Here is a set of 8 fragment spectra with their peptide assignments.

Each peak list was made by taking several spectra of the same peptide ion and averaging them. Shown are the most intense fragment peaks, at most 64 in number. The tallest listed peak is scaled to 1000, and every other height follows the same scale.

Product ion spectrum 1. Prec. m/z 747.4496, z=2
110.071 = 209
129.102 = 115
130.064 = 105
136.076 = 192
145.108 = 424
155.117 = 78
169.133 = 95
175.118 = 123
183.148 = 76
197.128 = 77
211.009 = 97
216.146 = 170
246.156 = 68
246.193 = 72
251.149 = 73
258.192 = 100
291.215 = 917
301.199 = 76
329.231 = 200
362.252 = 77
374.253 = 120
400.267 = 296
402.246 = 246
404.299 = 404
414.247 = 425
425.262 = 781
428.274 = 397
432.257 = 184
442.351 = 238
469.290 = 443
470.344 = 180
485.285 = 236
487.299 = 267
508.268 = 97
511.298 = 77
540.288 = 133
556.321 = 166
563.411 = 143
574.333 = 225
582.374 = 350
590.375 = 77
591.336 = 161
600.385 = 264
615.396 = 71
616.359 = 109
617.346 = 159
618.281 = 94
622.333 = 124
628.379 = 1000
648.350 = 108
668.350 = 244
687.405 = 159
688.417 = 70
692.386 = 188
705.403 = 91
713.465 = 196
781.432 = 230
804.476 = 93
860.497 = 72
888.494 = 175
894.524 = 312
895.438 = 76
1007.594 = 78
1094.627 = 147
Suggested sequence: [iTRAQ4plex]-ALASILLQDHIR 0.99
Formula: C64[13C]3H116N19[15N]O18 | Calculated mass: 1492.8847 Da
Annotation:
110.071 = 209 (imm H)
129.102 = 115 (unknown)
130.064 = 105 (unknown)
136.076 = 192 (unknown)
145.108 = 424 (tag ion)
155.117 = 78 (unknown)
169.133 = 95 (unknown)
175.118 = 123 (y1)
183.148 = 76 (unknown)
197.128 = 77 (unknown)
211.009 = 97 (unknown)
216.146 = 170 (b1)
246.156 = 68 (unknown)
246.193 = 72 (unknown)
251.149 = 73 (unknown)
258.192 = 100 (unknown)
291.215 = 917 (unknown)
301.199 = 76 (unknown)
329.231 = 200 (b2)
362.252 = 77 (unknown)
374.253 = 120 (unknown)
400.267 = 296 (b3)
402.246 = 246 (unknown)
404.299 = 404 (unknown)
414.247 = 425 (unknown)
425.262 = 781 (y3)
428.274 = 397 (unknown)
432.257 = 184 (unknown)
442.351 = 238 (unknown)
469.290 = 443 (b4-H2O)
470.344 = 180 (unknown)
485.285 = 236 (unknown)
487.299 = 267 (b4)
508.268 = 97 (unknown)
511.298 = 77 (unknown)
540.288 = 133 (y4)
556.321 = 166 (unknown)
563.411 = 143 (unknown)
574.333 = 225 (y10-H2O 2+)
582.374 = 350 (b5-H2O)
590.375 = 77 (unknown)
591.336 = 161 (unknown)
600.385 = 264 (b5)
615.396 = 71 (unknown)
616.359 = 109 (unknown)
617.346 = 159 (unknown)
618.281 = 94 (unknown)
622.333 = 124 (unknown)
628.379 = 1000 (unknown)
648.350 = 108 (unknown)
668.350 = 244 (y5)
687.405 = 159 (unknown)
688.417 = 70 (unknown)
692.386 = 188 (unknown)
705.403 = 91 (unknown)
713.465 = 196 (b6)
781.432 = 230 (y6)
804.476 = 93 (unknown)
860.497 = 72 (unknown)
888.494 = 175 (unknown)
894.524 = 312 (y7)
895.438 = 76 (unknown)
1007.594 = 78 (y8)
1094.627 = 147 (y9)

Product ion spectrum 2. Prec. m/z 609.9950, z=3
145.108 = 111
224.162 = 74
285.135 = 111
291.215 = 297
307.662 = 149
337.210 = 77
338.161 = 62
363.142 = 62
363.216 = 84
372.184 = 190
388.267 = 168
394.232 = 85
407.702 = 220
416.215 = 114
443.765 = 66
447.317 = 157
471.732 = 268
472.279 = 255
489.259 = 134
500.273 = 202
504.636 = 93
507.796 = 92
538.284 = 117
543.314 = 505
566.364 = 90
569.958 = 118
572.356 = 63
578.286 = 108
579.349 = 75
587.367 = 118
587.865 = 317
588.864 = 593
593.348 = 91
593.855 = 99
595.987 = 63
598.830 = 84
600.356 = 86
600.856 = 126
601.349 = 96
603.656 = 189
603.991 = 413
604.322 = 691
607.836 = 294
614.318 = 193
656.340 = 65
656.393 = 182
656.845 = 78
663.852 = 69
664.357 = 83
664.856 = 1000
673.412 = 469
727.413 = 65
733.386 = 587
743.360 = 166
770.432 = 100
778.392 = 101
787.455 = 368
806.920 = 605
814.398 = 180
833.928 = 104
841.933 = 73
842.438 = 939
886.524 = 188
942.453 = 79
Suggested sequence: [iTRAQ4plex]-AFHNEAQVNPERK[iTRAQ4plex] 0.99
Formula: C74[13C]6H126N24[15N]2O23 | Calculated mass: 1826.9631 Da
Annotation:
145.108 = 111 (tag ion)
224.162 = 74 (y2 2+)
285.135 = 111 (int. FH)
291.215 = 297 (y1)
307.662 = 149 (b4 2+)
337.210 = 77 (y4 2+)
338.161 = 62 (unknown)
363.142 = 62 (unknown)
363.216 = 84 (b2)
372.184 = 190 (b5 2+)
388.267 = 168 (unknown)
394.232 = 85 (y5 2+)
407.702 = 220 (b6 2+)
416.215 = 114 (unknown)
443.765 = 66 (y6 2+)
447.317 = 157 (y2)
471.732 = 268 (b7 2+)
472.279 = 255 (a3)
489.259 = 134 (y11 3+)
500.273 = 202 (b3)
504.636 = 93 (unknown)
507.796 = 92 (y7 2+)
538.284 = 117 (y12 3+)
543.314 = 505 (y8 2+)
566.364 = 90 (unknown)
569.958 = 118 (unknown)
572.356 = 63 (unknown)
578.286 = 108 (b9 2+)
579.349 = 75 (unknown)
587.367 = 118 (unknown)
587.865 = 317 (unknown)
588.864 = 593 (unknown)
593.348 = 91 (unknown)
593.855 = 99 (unknown)
595.987 = 63 (unknown)
598.830 = 84 (y9-H2O 2+)
600.356 = 86 (unknown)
600.856 = 126 (unknown)
601.349 = 96 (unknown)
603.656 = 189 (unknown)
603.991 = 413 (parent-H2O 3+)
604.322 = 691 (parent-NH3 3+)
607.836 = 294 (y9 2+)
614.318 = 193 (b4)
656.340 = 65 (y10-NH3 2+)
656.393 = 182 (unknown)
656.845 = 78 (y10-NH3 2+ iso1)
663.852 = 69 (unknown)
664.357 = 83 (unknown)
664.856 = 1000 (y10 2+)
673.412 = 469 (y4)
727.413 = 65 (unknown)
733.386 = 587 (y11 2+)
743.360 = 166 (b5)
770.432 = 100 (y5-NH3)
778.392 = 101 (unknown)
787.455 = 368 (y5)
806.920 = 605 (y12 2+)
814.398 = 180 (b6)
833.928 = 104 (unknown)
841.933 = 73 (unknown)
842.438 = 939 (unknown)
886.524 = 188 (y6)
942.453 = 79 (b7)

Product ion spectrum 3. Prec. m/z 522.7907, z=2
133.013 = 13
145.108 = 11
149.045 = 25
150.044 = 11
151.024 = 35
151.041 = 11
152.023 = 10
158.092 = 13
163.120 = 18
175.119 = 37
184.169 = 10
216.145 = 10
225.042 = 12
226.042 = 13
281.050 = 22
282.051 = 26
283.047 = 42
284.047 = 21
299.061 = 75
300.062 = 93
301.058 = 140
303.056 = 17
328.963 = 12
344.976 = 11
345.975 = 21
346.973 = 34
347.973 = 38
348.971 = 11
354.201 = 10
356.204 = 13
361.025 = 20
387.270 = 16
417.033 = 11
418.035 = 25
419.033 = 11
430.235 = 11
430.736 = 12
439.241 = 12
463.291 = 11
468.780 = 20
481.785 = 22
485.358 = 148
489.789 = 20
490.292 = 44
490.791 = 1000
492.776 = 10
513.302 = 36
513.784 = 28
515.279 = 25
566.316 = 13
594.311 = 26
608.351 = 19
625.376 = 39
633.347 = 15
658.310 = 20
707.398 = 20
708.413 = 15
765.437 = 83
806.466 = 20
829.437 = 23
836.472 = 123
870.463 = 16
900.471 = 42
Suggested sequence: [iTRAQ4plex]-AGM[Oxidation]THIVR 0.90
Formula: C41[13C]3H77N14[15N]O12S | Calculated mass: 1043.5668 Da
Annotation:
133.013 = 13 (unknown)
145.108 = 11 (tag ion)
149.045 = 25 (unknown)
150.044 = 11 (unknown)
151.024 = 35 (unknown)
151.041 = 11 (unknown)
152.023 = 10 (unknown)
158.092 = 13 (y1-NH3)
163.120 = 18 (unknown)
175.119 = 37 (y1)
184.169 = 10 (unknown)
216.145 = 10 (b1)
225.042 = 12 (unknown)
226.042 = 13 (unknown)
281.050 = 22 (unknown)
282.051 = 26 (unknown)
283.047 = 42 (unknown)
284.047 = 21 (unknown)
299.061 = 75 (unknown)
300.062 = 93 (unknown)
301.058 = 140 (unknown)
303.056 = 17 (unknown)
328.963 = 12 (unknown)
344.976 = 11 (unknown)
345.975 = 21 (unknown)
346.973 = 34 (unknown)
347.973 = 38 (unknown)
348.971 = 11 (unknown)
354.201 = 10 (unknown)
356.204 = 13 (b3-CH4SO)
361.025 = 20 (unknown)
387.270 = 16 (y3)
417.033 = 11 (unknown)
418.035 = 25 (unknown)
419.033 = 11 (unknown)
430.235 = 11 (unknown)
430.736 = 12 (unknown)
439.241 = 12 (unknown)
463.291 = 11 (unknown)
468.780 = 20 (unknown)
481.785 = 22 (unknown)
485.358 = 148 (unknown)
489.789 = 20 (unknown)
490.292 = 44 (unknown)
490.791 = 1000 (parent-CH4SO 2+)
492.776 = 10 (unknown)
513.302 = 36 (unknown)
513.784 = 28 (parent-H2O 2+)
515.279 = 25 (unknown)
566.316 = 13 (unknown)
594.311 = 26 (b5-CH4SO)
608.351 = 19 (y5-NH3)
625.376 = 39 (y5)
633.347 = 15 (unknown)
658.310 = 20 (b5)
707.398 = 20 (b6-CH4SO)
708.413 = 15 (y6-CH4SO)
765.437 = 83 (y7-CH4SO)
806.466 = 20 (b7-CH4SO)
829.437 = 23 (y7)
836.472 = 123 (unknown)
870.463 = 16 (b7)
900.471 = 42 (unknown)

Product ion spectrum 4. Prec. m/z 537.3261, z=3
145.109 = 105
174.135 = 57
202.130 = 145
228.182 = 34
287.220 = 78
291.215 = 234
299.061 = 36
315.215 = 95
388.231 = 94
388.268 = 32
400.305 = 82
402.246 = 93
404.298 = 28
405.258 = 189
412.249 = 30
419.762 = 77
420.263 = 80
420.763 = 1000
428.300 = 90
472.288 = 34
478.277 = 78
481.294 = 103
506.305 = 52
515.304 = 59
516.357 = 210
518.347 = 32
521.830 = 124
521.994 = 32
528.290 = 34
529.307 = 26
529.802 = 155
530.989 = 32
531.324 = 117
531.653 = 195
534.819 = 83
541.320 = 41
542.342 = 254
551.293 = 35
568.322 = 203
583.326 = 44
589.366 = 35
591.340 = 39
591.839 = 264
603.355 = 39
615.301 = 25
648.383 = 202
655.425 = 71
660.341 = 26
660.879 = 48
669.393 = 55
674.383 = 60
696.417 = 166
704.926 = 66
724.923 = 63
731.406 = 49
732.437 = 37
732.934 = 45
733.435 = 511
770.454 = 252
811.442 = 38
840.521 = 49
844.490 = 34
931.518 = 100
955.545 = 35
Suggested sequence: [iTRAQ4plex]-GLINIDK[iTRAQ4plex]YNK[iTRAQ4plex] 0.99
Formula: C65[13C]9H124N17[15N]3O19 | Calculated mass: 1608.9565 Da
Annotation:
145.109 = 105 (tag ion)
174.135 = 57 (a1)
202.130 = 145 (b1)
228.182 = 34 (unknown)
287.220 = 78 (a2)
291.215 = 234 (y1)
299.061 = 36 (unknown)
315.215 = 95 (b2)
388.231 = 94 (y2-NH3)
388.268 = 32 (unknown)
400.305 = 82 (a3)
402.246 = 93 (unknown)
404.298 = 28 (unknown)
405.258 = 189 (y2)
412.249 = 30 (y4-NH3 2+)
419.762 = 77 (unknown)
420.263 = 80 (unknown)
420.763 = 1000 (y4 2+)
428.300 = 90 (b3)
472.288 = 34 (unknown)
478.277 = 78 (y5 2+)
481.294 = 103 (unknown)
506.305 = 52 (unknown)
515.304 = 59 (unknown)
516.357 = 210 (unknown)
518.347 = 32 (unknown)
521.830 = 124 (b7 2+)
521.994 = 32 (unknown)
528.290 = 34 (unknown)
529.307 = 26 (unknown)
529.802 = 155 (unknown)
530.989 = 32 (unknown)
531.324 = 117 (parent-H2O 3+)
531.653 = 195 (parent-NH3 3+)
534.819 = 83 (y6 2+)
541.320 = 41 (unknown)
542.342 = 254 (b4)
551.293 = 35 (y3-NH3)
568.322 = 203 (y3)
583.326 = 44 (y7-NH3 2+)
589.366 = 35 (unknown)
591.340 = 39 (unknown)
591.839 = 264 (y7 2+)
603.355 = 39 (b8 2+)
615.301 = 25 (unknown)
648.383 = 202 (y8 2+)
655.425 = 71 (b5)
660.341 = 26 (unknown)
660.879 = 48 (unknown)
669.393 = 55 (unknown)
674.383 = 60 (unknown)
696.417 = 166 (y9-NH3 2+)
704.926 = 66 (y9 2+)
724.923 = 63 (unknown)
731.406 = 49 (unknown)
732.437 = 37 (unknown)
732.934 = 45 (unknown)
733.435 = 511 (unknown)
770.454 = 252 (b6)
811.442 = 38 (unknown)
840.521 = 49 (y4)
844.490 = 34 (unknown)
931.518 = 100 (unknown)
955.545 = 35 (y5)

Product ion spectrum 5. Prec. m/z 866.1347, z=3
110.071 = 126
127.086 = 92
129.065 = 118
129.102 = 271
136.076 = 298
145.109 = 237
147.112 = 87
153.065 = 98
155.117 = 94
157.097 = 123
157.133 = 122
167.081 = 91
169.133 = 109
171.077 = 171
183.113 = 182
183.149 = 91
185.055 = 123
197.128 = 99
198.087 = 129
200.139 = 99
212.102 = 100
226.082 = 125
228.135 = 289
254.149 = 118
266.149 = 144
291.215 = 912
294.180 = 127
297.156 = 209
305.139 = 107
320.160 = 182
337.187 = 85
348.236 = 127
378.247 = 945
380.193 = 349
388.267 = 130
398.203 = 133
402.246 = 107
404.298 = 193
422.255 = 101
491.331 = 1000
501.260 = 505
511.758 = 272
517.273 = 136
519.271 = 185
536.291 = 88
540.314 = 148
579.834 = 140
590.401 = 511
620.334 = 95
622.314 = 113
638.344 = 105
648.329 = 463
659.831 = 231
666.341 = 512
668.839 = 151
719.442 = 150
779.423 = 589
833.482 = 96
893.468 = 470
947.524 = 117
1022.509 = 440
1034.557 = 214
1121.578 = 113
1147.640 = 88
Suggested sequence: [iTRAQ4plex]-C[Carbamidomethyl]LTFLNEVNTIISNNEVLSK[iTRAQ4plex] 0.99
Formula: C108[13C]6H190N28[15N]2O36S | Calculated mass: 2595.3822 Da
Annotation:
110.071 = 126 (unknown)
127.086 = 92 (unknown)
129.065 = 118 (unknown)
129.102 = 271 (unknown)
136.076 = 298 (unknown)
145.109 = 237 (tag ion)
147.112 = 87 (unknown)
153.065 = 98 (unknown)
155.117 = 94 (unknown)
157.097 = 123 (unknown)
157.133 = 122 (unknown)
167.081 = 91 (unknown)
169.133 = 109 (unknown)
171.077 = 171 (unknown)
183.113 = 182 (unknown)
183.149 = 91 (unknown)
185.055 = 123 (unknown)
197.128 = 99 (unknown)
198.087 = 129 (unknown)
200.139 = 99 (int. LN-CO)
212.102 = 100 (unknown)
226.082 = 125 (unknown)
228.135 = 289 (int. LN)
254.149 = 118 (unknown)
266.149 = 144 (unknown)
291.215 = 912 (y1)
294.180 = 127 (unknown)
297.156 = 209 (unknown)
305.139 = 107 (b1)
320.160 = 182 (unknown)
337.187 = 85 (unknown)
348.236 = 127 (unknown)
378.247 = 945 (y2)
380.193 = 349 (unknown)
388.267 = 130 (unknown)
398.203 = 133 (unknown)
402.246 = 107 (unknown)
404.298 = 193 (unknown)
422.255 = 101 (unknown)
491.331 = 1000 (y3)
501.260 = 505 (b3-H2O)
511.758 = 272 (unknown)
517.273 = 136 (unknown)
519.271 = 185 (b3)
536.291 = 88 (unknown)
540.314 = 148 (unknown)
579.834 = 140 (unknown)
590.401 = 511 (y4)
620.334 = 95 (unknown)
622.314 = 113 (unknown)
638.344 = 105 (a4)
648.329 = 463 (b4-H2O)
659.831 = 231 (unknown)
666.341 = 512 (b4)
668.839 = 151 (unknown)
719.442 = 150 (y5)
779.423 = 589 (b5)
833.482 = 96 (y6)
893.468 = 470 (b6)
947.524 = 117 (y7)
1022.509 = 440 (b7)
1034.557 = 214 (y8)
1121.578 = 113 (b8)
1147.640 = 88 (y9)

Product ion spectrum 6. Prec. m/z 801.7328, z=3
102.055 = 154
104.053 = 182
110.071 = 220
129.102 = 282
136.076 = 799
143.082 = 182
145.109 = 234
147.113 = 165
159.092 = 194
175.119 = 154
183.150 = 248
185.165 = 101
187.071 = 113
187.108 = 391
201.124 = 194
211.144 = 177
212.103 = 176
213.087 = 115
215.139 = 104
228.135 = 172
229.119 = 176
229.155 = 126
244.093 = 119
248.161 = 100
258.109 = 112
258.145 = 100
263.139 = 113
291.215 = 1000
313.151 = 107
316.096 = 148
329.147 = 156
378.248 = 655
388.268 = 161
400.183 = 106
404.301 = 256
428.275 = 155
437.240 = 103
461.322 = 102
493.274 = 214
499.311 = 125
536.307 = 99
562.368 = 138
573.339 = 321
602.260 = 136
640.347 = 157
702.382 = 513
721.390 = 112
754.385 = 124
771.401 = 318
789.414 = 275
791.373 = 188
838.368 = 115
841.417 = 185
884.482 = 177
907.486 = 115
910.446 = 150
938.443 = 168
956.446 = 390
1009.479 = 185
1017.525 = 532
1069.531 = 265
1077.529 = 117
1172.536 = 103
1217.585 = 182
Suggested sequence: [iTRAQ4plex]-DSLLESIDMSVLDSNFDSK[iTRAQ4plex] 0.99
Formula: C97[13C]6H167N23[15N]2O38S | Calculated mass: 2402.1767 Da
Annotation:
102.055 = 154 (imm E)
104.053 = 182 (imm M)
110.071 = 220 (unknown)
129.102 = 282 (unknown)
136.076 = 799 (unknown)
143.082 = 182 (unknown)
145.109 = 234 (tag ion)
147.113 = 165 (unknown)
159.092 = 194 (unknown)
175.119 = 154 (unknown)
183.150 = 248 (unknown)
185.165 = 101 (unknown)
187.071 = 113 (unknown)
187.108 = 391 (int. SV)
201.124 = 194 (int. SL)
211.144 = 177 (unknown)
212.103 = 176 (unknown)
213.087 = 115 (unknown)
215.139 = 104 (unknown)
228.135 = 172 (unknown)
229.119 = 176 (int. ID)
229.155 = 126 (unknown)
244.093 = 119 (unknown)
248.161 = 100 (unknown)
258.109 = 112 (unknown)
258.145 = 100 (unknown)
263.139 = 113 (unknown)
291.215 = 1000 (y1)
313.151 = 107 (unknown)
316.096 = 148 (unknown)
329.147 = 156 (unknown)
378.248 = 655 (y2)
388.268 = 161 (unknown)
400.183 = 106 (unknown)
404.301 = 256 (unknown)
428.275 = 155 (unknown)
437.240 = 103 (unknown)
461.322 = 102 (unknown)
493.274 = 214 (y3)
499.311 = 125 (unknown)
536.307 = 99 (unknown)
562.368 = 138 (unknown)
573.339 = 321 (b4)
602.260 = 136 (unknown)
640.347 = 157 (y4)
702.382 = 513 (b5)
721.390 = 112 (unknown)
754.385 = 124 (y5)
771.401 = 318 (b6-H2O)
789.414 = 275 (b6)
791.373 = 188 (unknown)
838.368 = 115 (unknown)
841.417 = 185 (y6)
884.482 = 177 (b7-H2O)
907.486 = 115 (unknown)
910.446 = 150 (unknown)
938.443 = 168 (y7-H2O)
956.446 = 390 (y7)
1009.479 = 185 (unknown)
1017.525 = 532 (b8)
1069.531 = 265 (y8)
1077.529 = 117 (unknown)
1172.536 = 103 (unknown)
1217.585 = 182 (b10-H2O)

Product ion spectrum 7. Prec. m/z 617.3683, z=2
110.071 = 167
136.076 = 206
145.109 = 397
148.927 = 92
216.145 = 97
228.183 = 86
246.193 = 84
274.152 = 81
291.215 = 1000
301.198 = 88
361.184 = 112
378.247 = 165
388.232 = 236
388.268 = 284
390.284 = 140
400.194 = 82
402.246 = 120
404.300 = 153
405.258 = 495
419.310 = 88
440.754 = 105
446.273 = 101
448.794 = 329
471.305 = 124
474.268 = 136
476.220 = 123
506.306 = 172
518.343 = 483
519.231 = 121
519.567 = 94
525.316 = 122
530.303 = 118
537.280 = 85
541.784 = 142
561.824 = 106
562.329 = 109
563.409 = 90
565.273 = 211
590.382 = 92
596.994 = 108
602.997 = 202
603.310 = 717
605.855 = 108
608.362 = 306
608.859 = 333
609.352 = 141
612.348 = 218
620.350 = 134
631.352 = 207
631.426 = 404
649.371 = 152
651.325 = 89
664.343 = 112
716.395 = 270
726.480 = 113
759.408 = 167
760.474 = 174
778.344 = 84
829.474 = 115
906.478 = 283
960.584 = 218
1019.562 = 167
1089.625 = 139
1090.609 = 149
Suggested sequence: [iTRAQ4plex]-ESIEIINK[iTRAQ4plex] 0.99
Formula: C49[13C]6H96N12[15N]2O17 | Calculated mass: 1232.7220 Da
Annotation:
110.071 = 167 (unknown)
136.076 = 206 (unknown)
145.109 = 397 (tag ion)
148.927 = 92 (unknown)
216.145 = 97 (unknown)
228.183 = 86 (unknown)
246.193 = 84 (unknown)
274.152 = 81 (b1)
291.215 = 1000 (y1)
301.198 = 88 (unknown)
361.184 = 112 (b2)
378.247 = 165 (unknown)
388.232 = 236 (y2-NH3)
388.268 = 284 (unknown)
390.284 = 140 (unknown)
400.194 = 82 (unknown)
402.246 = 120 (unknown)
404.300 = 153 (unknown)
405.258 = 495 (y2)
419.310 = 88 (unknown)
440.754 = 105 (unknown)
446.273 = 101 (a3)
448.794 = 329 (unknown)
471.305 = 124 (unknown)
474.268 = 136 (b3)
476.220 = 123 (unknown)
506.306 = 172 (unknown)
518.343 = 483 (y3)
519.231 = 121 (unknown)
519.567 = 94 (unknown)
525.316 = 122 (unknown)
530.303 = 118 (unknown)
537.280 = 85 (unknown)
541.784 = 142 (unknown)
561.824 = 106 (unknown)
562.329 = 109 (unknown)
563.409 = 90 (unknown)
565.273 = 211 (unknown)
590.382 = 92 (unknown)
596.994 = 108 (unknown)
602.997 = 202 (unknown)
603.310 = 717 (b4)
605.855 = 108 (unknown)
608.362 = 306 (parent-H2O 2+)
608.859 = 333 (parent-NH3 2+)
609.352 = 141 (parent-NH3 2+ iso1)
612.348 = 218 (unknown)
620.350 = 134 (unknown)
631.352 = 207 (unknown)
631.426 = 404 (y4)
649.371 = 152 (unknown)
651.325 = 89 (unknown)
664.343 = 112 (unknown)
716.395 = 270 (b5)
726.480 = 113 (unknown)
759.408 = 167 (unknown)
760.474 = 174 (y5)
778.344 = 84 (unknown)
829.474 = 115 (b6)
906.478 = 283 (unknown)
960.584 = 218 (y7)
1019.562 = 167 (unknown)
1089.625 = 139 (unknown)
1090.609 = 149 (unknown)

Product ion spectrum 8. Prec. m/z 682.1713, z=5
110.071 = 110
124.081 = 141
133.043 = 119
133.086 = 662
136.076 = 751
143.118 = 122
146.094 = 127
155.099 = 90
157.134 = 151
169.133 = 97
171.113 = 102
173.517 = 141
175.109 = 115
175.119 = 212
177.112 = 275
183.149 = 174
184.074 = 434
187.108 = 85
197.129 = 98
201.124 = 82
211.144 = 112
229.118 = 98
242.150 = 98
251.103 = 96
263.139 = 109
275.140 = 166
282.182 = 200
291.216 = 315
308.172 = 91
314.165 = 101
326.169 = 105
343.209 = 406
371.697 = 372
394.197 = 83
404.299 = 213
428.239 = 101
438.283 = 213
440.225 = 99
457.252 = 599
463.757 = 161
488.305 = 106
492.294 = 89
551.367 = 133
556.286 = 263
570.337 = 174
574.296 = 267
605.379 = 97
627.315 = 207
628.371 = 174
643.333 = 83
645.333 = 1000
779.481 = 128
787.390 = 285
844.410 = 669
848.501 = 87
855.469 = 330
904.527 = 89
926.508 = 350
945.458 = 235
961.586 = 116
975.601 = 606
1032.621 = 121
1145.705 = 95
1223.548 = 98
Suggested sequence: [iTRAQ4plex]-DLGGSAPLAIGLSVALGHLLAIDYTGC[Carbamidomethyl]GINPAR 0.90
Formula: C148[13C]3H248N41[15N]O45S | Calculated mass: 3405.8200 Da
Annotation:
110.071 = 110 (imm H)
124.081 = 141 (unknown)
133.043 = 119 (imm C(cam))
133.086 = 662 (unknown)
136.076 = 751 (imm Y)
143.118 = 122 (int. LG-CO)
146.094 = 127 (unknown)
155.099 = 90 (unknown)
157.134 = 151 (unknown)
169.133 = 97 (unknown)
171.113 = 102 (int. LG)
173.517 = 141 (unknown)
175.109 = 115 (unknown)
175.119 = 212 (y1)
177.112 = 275 (unknown)
183.149 = 174 (int. PL-CO)
184.074 = 434 (unknown)
187.108 = 85 (int. SV)
197.129 = 98 (unknown)
201.124 = 82 (int. LS)
211.144 = 112 (int. PL)
229.118 = 98 (int. ID)
242.150 = 98 (int. AIG)
251.103 = 96 (unknown)
263.139 = 109 (unknown)
275.140 = 166 (unknown)
282.182 = 200 (int. APL)
291.216 = 315 (unknown)
308.172 = 91 (int. LGH)
314.165 = 101 (unknown)
326.169 = 105 (unknown)
343.209 = 406 (y3)
371.697 = 372 (unknown)
394.197 = 83 (y7 2+)
404.299 = 213 (unknown)
428.239 = 101 (unknown)
438.283 = 213 (unknown)
440.225 = 99 (y4-NH3)
457.252 = 599 (y4)
463.757 = 161 (unknown)
488.305 = 106 (unknown)
492.294 = 89 (unknown)
551.367 = 133 (unknown)
556.286 = 263 (b5-H2O)
570.337 = 174 (y5)
574.296 = 267 (b5)
605.379 = 97 (unknown)
627.315 = 207 (unknown)
628.371 = 174 (unknown)
643.333 = 83 (unknown)
645.333 = 1000 (b6)
779.481 = 128 (unknown)
787.390 = 285 (y7)
844.410 = 669 (y8)
848.501 = 87 (unknown)
855.469 = 330 (b8)
904.527 = 89 (unknown)
926.508 = 350 (b9)
945.458 = 235 (y9)
961.586 = 116 (unknown)
975.601 = 606 (unknown)
1032.621 = 121 (unknown)
1145.705 = 95 (unknown)
1223.548 = 98 (y11)

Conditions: Biological source: Plasmodium falciparum. The peptide ions were fragmented by HCD.